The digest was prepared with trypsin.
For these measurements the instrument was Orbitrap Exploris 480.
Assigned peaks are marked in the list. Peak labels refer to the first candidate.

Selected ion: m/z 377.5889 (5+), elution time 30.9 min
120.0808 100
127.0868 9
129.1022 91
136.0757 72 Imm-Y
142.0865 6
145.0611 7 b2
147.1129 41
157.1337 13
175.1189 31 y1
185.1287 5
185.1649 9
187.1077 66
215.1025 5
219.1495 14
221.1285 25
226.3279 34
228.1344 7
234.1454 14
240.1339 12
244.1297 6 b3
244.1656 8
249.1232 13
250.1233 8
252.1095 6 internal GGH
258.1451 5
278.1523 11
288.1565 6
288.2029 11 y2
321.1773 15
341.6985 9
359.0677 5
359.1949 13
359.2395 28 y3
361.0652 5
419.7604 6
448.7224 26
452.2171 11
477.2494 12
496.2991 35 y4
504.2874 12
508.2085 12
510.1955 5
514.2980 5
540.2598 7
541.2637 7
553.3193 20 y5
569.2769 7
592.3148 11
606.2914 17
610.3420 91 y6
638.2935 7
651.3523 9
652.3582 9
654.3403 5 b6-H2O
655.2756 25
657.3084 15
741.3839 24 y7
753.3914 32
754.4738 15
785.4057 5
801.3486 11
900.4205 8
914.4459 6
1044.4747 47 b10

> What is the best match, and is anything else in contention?
SGVYKHEAGDVMGGHAIR
How sure: high, 99%

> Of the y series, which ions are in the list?
y1, y2, y3, y4, y5, y6 and y7.

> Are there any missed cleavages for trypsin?
The number of missed sites is 1: after K5.

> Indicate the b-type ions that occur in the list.
b2, b3 and b10.